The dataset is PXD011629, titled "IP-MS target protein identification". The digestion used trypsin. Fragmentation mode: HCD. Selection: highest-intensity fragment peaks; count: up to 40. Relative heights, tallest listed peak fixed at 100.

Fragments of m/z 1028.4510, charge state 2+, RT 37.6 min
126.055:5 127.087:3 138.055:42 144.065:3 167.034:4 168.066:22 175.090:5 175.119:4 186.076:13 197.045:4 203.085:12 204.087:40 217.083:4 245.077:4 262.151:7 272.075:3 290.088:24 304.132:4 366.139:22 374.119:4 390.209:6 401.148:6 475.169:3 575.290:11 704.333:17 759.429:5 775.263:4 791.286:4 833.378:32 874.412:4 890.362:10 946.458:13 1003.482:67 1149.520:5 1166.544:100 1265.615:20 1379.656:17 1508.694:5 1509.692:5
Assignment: MATDEENVYGLEENAQSR (99%)
PTMs: none | Elemental formula: C83H130N24O35S | Calculated mass: 2054.8851 Da | Matched intensity: 65% | Bonds covered: 14 of 17 | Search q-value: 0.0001 | Protein: GTPase IMAP family member 1 (GIMAP1, Q8WWP7) | Location: 6-23 | Stretches of unproven order: M1-A2, D4-E5, N14-A15
Assigned peaks:
126.055 5 unassigned
127.087 3 unassigned
138.055 42 unassigned
144.065 3 unassigned
167.034 4 unassigned
168.066 22 unassigned
175.090 5 a2
175.119 4 y1
186.076 13 unassigned
197.045 4 unassigned
203.085 12 b2
204.087 40 unassigned
217.083 4 internal TD
245.077 4 internal DE
262.151 7 y2
272.075 3 unassigned
290.088 24 unassigned
304.132 4 b3
366.139 22 unassigned
374.119 4 internal DEE
390.209 6 y3
401.148 6 b4-H2O
475.169 3 internal TDEE
575.290 11 y5
704.333 17 y6
759.429 5 unassigned
775.263 4 unassigned
791.286 4 b7
833.378 32 y7
874.412 4 unassigned
890.362 10 b8
946.458 13 y8
1003.482 67 y9
1149.520 5 y10-NH3
1166.544 100 y10
1265.615 20 y11
1379.656 17 y12
1508.694 5 y13
1509.692 5 y13 iso1